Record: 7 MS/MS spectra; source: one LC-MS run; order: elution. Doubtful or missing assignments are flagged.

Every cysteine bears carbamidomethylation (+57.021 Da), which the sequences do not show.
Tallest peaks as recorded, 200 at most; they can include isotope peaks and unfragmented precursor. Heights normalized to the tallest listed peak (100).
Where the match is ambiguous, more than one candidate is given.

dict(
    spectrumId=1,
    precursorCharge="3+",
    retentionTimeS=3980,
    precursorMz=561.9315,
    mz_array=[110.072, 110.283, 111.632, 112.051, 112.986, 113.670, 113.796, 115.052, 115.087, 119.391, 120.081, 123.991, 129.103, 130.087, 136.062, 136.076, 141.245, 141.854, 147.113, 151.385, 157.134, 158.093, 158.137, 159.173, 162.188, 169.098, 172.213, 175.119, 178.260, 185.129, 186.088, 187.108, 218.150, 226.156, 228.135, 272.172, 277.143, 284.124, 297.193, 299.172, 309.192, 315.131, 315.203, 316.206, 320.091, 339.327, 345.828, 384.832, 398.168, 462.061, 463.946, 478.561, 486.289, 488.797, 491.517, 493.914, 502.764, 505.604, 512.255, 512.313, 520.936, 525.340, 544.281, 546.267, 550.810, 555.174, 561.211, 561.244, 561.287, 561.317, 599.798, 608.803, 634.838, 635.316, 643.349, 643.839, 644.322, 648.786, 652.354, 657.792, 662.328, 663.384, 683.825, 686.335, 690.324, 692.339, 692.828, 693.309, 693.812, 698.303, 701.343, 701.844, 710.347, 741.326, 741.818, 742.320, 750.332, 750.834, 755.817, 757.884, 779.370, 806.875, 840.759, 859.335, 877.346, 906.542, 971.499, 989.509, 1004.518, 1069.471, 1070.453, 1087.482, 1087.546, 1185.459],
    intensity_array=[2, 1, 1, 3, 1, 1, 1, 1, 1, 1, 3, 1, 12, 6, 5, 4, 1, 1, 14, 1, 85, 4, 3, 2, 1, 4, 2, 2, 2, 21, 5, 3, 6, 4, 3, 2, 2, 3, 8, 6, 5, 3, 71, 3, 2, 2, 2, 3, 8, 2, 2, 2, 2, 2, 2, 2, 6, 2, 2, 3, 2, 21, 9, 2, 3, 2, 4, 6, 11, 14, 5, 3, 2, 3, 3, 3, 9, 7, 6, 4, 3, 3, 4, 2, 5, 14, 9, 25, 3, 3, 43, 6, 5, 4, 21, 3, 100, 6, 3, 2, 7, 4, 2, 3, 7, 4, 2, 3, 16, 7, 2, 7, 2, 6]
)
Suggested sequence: ALNAET(ph)PKSS(ph)PLPAK
Confidence in the match: 95%
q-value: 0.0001
Protein's organism: Mus musculus
Observed mass: 1682.773 Da
Residues the ladder does not order: E5-T6, P7-K8, P11-L12
Peaks accounted for: 750.332 y(13)^2, 157.134 a(2), 315.203 y(3), 701.343 y(13)-H3PO4^2, 693.309 y(12)^2, 185.129 b(2), 525.340 y(5), 741.818 y(13)-NH3^2, 1004.518 y(9), 692.339 y(6), 147.113 y(1), 129.103 y(1)-H2O, 644.322 y(12)-H3PO4^2, 544.281 y(10)-H3PO4^2, 297.193 y(3)-H2O, 779.370 y(7), 648.786 y(11)-H2O^2, 218.150 y(2), 299.172 b(3), 701.844 y(13)-H3PO4^2 13C, 502.764 y(9)^2, 130.087 y(1)-NH3, 750.834 y(13)^2 13C, 186.088 NA internal, 690.324 PKSS(ph)PL internal, 158.093 NA-CO internal, 906.542 y(9)-H3PO4, 741.326 y(13)-H2O^2, 806.875 y(14)^2, 226.156 PK internal, 169.098 PA internal, 657.792 y(11)^2, 742.320 y(13)-NH3^2 13C, 158.137 a(2) 13C, 228.135 LN internal, 608.803 y(11)-H3PO4^2, 315.131 NAE internal, 316.206 y(3) 13C, 693.812 y(12)^2 13C, 757.884 y(14)-H3PO4^2, 1087.546 y(10)-H3PO4

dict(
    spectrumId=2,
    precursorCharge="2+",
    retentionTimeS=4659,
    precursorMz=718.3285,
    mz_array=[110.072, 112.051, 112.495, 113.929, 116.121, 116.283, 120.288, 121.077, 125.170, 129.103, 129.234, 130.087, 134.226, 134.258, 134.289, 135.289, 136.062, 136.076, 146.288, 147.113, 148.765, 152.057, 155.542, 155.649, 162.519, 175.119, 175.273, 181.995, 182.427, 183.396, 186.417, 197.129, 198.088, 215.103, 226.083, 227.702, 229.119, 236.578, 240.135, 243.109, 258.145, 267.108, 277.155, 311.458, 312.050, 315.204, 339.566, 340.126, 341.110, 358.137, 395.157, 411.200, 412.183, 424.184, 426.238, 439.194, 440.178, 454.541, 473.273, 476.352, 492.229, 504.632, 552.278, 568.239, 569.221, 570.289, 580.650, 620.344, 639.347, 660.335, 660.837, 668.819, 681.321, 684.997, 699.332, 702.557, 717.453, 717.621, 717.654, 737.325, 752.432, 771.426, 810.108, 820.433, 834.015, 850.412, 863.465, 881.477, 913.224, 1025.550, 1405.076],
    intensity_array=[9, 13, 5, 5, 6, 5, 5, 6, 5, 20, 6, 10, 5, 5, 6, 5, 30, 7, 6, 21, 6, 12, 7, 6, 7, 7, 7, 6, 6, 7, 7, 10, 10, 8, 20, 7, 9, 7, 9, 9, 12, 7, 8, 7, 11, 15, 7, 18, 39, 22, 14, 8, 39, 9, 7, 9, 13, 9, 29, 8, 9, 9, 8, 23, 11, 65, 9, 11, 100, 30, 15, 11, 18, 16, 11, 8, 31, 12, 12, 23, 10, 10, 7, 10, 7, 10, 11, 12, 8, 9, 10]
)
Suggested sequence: QNDVEIPS(ph)PTQK
Confidence in the match: 99%
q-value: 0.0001
Protein's organism: Mus musculus
Observed mass: 1434.642 Da
Residues the ladder does not order: Q1-N2, V4-E5, P7-S8, P9-Q11
Peaks accounted for: 639.347 y(6)-H3PO4, 341.110 b(3)-NH3, 473.273 y(4), 737.325 y(6), 568.239 b(5)-H2O, 358.137 b(3), 147.113 y(1), 129.103 y(1)-H2O, 226.083 b(2)-NH3, 340.126 b(3)-H2O, 681.321 b(6)-H2O, 440.178 b(4)-NH3, 881.477 y(8)-H3PO4, 258.145 y(2)-NH3, 569.221 b(5)-NH3, 699.332 b(6), 850.412 y(7), 130.087 y(1)-NH3, 752.432 y(7)-H3PO4, 243.109 b(2), 439.194 b(4)-H2O

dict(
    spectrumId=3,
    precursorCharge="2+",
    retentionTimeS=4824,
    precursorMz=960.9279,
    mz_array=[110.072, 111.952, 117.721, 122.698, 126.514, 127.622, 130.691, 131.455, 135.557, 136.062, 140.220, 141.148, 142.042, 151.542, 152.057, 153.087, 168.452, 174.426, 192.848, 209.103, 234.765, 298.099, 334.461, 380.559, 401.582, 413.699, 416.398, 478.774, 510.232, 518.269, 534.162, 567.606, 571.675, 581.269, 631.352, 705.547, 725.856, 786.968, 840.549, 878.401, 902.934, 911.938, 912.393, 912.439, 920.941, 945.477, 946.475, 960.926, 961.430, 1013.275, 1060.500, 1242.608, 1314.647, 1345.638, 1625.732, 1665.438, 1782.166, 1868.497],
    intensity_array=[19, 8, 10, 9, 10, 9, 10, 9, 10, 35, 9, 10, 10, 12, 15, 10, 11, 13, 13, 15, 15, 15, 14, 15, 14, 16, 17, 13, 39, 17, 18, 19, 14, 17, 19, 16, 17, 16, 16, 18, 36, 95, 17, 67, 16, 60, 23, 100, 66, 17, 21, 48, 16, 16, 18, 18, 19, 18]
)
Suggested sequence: GLSDHAS(ph)LDGQELGAQSR
Confidence in the match: 90%
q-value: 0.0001
Observed mass: 1919.841 Da
Residues the ladder does not order: G1-H5, S7-L8, G10-E12, G14-R18
Peaks accounted for: 960.926 prec^2, 911.938 prec-H3PO4^2, 912.439 prec-H3PO4^2 13C, 961.430 prec^2 13C, 945.477 y(9), 1242.608 y(12)-H3PO4, 510.232 b(5), 946.475 y(9) 13C, 1060.500 y(10), 631.352 y(6), 110.072 Imm-H, 878.401 b(9)-H3PO4, 725.856 y(14)-H3PO4^2, 518.269 y(5), 581.269 b(6)

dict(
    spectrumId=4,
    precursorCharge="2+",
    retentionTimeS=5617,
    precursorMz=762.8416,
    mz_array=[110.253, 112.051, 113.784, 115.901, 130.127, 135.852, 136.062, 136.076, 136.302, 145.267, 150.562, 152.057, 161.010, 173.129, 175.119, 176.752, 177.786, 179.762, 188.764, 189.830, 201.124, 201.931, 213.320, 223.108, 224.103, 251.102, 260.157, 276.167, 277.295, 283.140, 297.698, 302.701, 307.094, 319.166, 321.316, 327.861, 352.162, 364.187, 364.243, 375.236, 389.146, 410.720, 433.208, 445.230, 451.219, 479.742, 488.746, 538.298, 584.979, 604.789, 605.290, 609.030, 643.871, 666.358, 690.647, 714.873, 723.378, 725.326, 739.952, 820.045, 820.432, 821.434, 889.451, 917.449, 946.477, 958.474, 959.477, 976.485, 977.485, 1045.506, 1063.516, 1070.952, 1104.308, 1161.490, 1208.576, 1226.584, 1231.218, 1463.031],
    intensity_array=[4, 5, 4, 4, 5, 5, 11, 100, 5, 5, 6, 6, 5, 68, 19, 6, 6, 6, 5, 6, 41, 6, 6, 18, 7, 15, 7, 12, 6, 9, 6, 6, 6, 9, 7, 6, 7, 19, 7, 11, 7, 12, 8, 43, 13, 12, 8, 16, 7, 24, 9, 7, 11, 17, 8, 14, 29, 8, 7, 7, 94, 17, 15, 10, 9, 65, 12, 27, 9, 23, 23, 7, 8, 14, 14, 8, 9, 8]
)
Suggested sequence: SLYSSS(ph)PGGAYVTR
Confidence in the match: 99%
Protein's organism: Mus musculus
Observed mass: 1523.669 Da
Residues the ladder does not order: S1-L2, S5-S6, G9-A10
Peaks accounted for: 136.076 Imm-Y, 820.432 y(8), 173.129 a(2), 445.230 y(9)-H3PO4^2, 201.124 b(2), 723.378 y(7), 976.485 y(10)-H3PO4, 1063.516 y(11)-H3PO4, 175.119 y(1), 364.187 b(3), 223.108 YS-CO internal, 666.358 y(6), 821.434 y(8) 13C, 538.298 y(4), 889.451 y(9)-H3PO4, 251.102 YS internal, 1161.490 y(11), 451.219 b(4), 410.720 y(8)^2, 276.167 y(2), 375.236 y(3), 283.140 PGGA internal, 977.485 y(10)-H3PO4 13C, 433.208 b(4)-H2O, 488.746 y(10)-H3PO4^2, 1226.584 y(12)-H3PO4

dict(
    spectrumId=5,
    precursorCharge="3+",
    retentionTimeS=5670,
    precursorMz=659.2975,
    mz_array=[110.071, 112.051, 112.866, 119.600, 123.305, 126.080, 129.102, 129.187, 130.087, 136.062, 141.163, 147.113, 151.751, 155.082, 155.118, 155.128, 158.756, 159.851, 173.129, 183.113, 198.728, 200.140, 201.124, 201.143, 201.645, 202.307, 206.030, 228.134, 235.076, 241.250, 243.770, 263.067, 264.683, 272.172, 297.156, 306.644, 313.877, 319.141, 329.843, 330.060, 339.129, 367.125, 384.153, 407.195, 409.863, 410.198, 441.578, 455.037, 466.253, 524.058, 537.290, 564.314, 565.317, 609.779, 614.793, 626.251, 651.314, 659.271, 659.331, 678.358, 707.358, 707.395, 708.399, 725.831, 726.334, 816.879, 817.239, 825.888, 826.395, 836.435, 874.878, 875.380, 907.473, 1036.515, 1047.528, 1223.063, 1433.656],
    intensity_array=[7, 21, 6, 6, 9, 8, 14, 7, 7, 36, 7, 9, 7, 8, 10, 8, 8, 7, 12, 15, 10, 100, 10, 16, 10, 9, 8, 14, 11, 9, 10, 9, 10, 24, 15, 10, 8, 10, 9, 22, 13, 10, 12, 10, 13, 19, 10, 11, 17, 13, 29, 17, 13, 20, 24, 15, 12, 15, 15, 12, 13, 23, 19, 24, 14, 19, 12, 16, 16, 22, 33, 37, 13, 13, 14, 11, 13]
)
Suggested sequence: NISLSS(ph)EEEAEGLAGHPR
Confidence in the match: 45%
Next best: NISLS(ph)SEEEAEGLAGHPR (45%)
Too few site-determining ions to place the modification firmly.
Protein's organism: Mus musculus
Observed mass: 1974.871 Da
Peaks accounted for under the best match: 200.140 a(2), 875.380 y(16)^2 13C, 874.878 y(16)^2, 537.290 y(5), 272.172 y(2), 725.831 y(14)-H3PO4^2, 707.395 y(7), 836.435 y(8), 708.399 y(7) 13C, 466.253 y(4), 201.143 a(2) 13C, 825.888 y(16)-H3PO4^2, 826.395 y(16)-H3PO4^2 13C, 297.156 b(3)-H2O, 228.134 b(2), 726.334 y(14)-H3PO4^2 13C, 1036.515 y(10), 907.473 y(9), 110.071 Imm-H

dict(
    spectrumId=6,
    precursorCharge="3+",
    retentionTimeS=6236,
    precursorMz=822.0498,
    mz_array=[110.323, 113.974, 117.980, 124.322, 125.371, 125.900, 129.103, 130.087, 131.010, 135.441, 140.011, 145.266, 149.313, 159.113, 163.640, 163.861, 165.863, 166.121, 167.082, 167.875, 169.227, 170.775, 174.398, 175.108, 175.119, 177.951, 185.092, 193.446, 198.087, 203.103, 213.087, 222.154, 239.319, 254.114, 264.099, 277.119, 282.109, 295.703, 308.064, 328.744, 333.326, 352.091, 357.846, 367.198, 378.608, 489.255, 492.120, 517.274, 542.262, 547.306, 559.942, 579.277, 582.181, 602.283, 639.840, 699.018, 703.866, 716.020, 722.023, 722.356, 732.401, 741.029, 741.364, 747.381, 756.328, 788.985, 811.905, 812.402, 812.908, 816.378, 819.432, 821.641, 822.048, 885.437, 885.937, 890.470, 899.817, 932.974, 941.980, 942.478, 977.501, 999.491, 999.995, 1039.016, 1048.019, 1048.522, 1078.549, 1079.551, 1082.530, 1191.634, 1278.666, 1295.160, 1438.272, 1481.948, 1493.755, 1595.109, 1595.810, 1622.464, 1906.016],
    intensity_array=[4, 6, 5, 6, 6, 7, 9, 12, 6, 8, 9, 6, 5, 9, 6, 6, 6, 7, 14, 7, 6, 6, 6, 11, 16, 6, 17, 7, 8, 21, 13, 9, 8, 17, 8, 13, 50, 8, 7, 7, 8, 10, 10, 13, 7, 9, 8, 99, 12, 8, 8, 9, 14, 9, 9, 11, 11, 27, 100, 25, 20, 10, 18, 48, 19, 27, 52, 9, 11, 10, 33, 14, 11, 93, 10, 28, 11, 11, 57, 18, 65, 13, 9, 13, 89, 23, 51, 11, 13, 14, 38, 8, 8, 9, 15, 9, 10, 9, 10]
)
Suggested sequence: TTS(ph)PDLFESQSLTSASSKPSSAR
Confidence in the match: 98%
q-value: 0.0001
Protein's organism: Mus musculus
Observed mass: 2463.128 Da
Residues the ladder does not order: S17-K18, P19-A22
Peaks accounted for: 517.274 y(5), 885.437 y(17)^2, 1048.019 y(20)^2, 977.501 y(10), 941.980 y(18)^2, 811.905 y(16)^2, 1078.549 y(11), 747.381 y(15)^2, 1278.666 y(13), 819.432 y(8), 890.470 y(9), 1048.522 y(20)^2 13C, 203.103 b(2), 732.401 y(7), 942.478 y(18)^2 13C, 185.092 b(2)-H2O, 175.119 y(1), 1493.755 y(15), 1191.634 y(12), 582.181 b(5), 213.087 PD internal, 277.119 FE internal, 999.491 y(19)^2, 1082.530 y(21)-H3PO4^2, 1039.016 y(20)-H2O^2, 932.974 y(18)-H2O^2, 175.108 a(2), 822.048 prec^3, 1079.551 y(11) 13C, 699.018 y(20)^3, 703.866 y(14)^2, 812.908 y(16)^2 13C2, 352.091 b(3)-H2O, 885.937 y(17)^2 13C, 816.378 prec-NH3^3, 602.283 PDLFE internal, 639.840 y(13)^2, 999.995 y(19)^2 13C, 489.255 y(10)^2, 812.402 y(16)^2 13C

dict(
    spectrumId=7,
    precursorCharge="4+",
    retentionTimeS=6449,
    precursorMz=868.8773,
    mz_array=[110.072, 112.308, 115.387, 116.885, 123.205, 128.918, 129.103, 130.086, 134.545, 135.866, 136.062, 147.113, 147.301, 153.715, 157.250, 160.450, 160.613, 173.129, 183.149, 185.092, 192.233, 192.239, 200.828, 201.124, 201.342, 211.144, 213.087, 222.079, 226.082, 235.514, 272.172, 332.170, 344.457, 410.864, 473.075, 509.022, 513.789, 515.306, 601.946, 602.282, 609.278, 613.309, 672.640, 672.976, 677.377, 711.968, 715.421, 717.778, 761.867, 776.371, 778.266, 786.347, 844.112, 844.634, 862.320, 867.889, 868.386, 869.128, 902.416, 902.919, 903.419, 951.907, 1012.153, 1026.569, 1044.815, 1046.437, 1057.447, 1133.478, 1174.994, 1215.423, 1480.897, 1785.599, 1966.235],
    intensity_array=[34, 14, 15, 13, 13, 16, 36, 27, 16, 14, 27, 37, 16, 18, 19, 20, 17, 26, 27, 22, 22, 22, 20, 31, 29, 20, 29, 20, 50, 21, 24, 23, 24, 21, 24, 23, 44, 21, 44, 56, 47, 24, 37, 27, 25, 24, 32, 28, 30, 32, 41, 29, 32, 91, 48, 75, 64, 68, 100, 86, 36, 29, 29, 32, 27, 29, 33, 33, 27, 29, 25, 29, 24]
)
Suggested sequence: SSS(ph)PTSHWKPLAPDPS(ph)DDEHDPVDSISRPR
Confidence in the match: 30%
Next best: SS(ph)SPTSHWKPLAPDPS(ph)DDEHDPVDSISRPR (10%); S(ph)SSPTSHWKPLAPDPS(ph)DDEHDPVDSISRPR (5%); SSSPTS(ph)HWKPLAPDPS(ph)DDEHDPVDSISRPR (5%); something unlisted (50%)
Too few site-determining ions to place the modification firmly.
Observed mass: 3471.480 Da
Peaks accounted for under the best match: 902.416 y(16)-H3PO4^2, 902.919 y(16)-H3PO4^2 13C, 609.278 PTSHW internal, 513.789 y(9)^2, 903.419 y(16)-H3PO4^2 13C2, 110.072 Imm-H, 1057.447 y(18)^2, 1026.569 y(9), 715.421 y(6), 761.867 y(13)^2, 786.347 b(14)^2, 272.172 y(2), 515.306 y(4)

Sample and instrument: Source species: Mus musculus. Experimental condition: material: cerebellar neural progenitor cells (primary culture); extract: phosphopeptides. Protein cleavage by trypsin. The instrument used was LTQ Orbitrap Elite.